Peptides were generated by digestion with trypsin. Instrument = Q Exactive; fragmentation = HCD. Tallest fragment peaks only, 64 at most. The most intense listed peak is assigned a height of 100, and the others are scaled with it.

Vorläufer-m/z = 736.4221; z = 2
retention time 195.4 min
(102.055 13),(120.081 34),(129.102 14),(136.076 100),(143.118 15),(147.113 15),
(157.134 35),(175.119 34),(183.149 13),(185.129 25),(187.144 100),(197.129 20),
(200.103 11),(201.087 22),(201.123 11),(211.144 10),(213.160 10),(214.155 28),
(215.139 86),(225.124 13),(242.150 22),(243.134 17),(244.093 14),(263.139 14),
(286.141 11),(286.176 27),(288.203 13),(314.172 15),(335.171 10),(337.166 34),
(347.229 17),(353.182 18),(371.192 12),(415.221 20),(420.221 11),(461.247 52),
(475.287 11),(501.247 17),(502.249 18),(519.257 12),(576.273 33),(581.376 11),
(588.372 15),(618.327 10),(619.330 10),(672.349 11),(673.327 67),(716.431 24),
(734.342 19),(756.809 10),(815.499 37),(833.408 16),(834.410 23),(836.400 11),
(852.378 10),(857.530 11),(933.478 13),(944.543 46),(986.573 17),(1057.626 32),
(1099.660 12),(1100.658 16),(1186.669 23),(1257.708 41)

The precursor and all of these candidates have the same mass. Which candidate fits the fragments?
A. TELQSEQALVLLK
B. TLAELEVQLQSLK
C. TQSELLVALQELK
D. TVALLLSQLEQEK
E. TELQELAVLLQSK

B fits best. b and y ions matched: 1 for A, 13 for B, 2 for C, 2 for D and 3 for E.

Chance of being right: 0.99
Interpreted peaks: imm(E) = 102.055; y1-H2O = 129.102; y1 = 147.113; a2 = 187.144; b2-H2O = 197.129; b2 = 215.139; b3 = 286.176; int(LAE) = 314.172; y3 = 347.229; b4 = 415.221; y4 = 475.287; y5 = 588.372; y6 = 716.431; y7 = 815.499; y8 = 944.543; y9 = 1057.626; y10 = 1186.669; y11 = 1257.708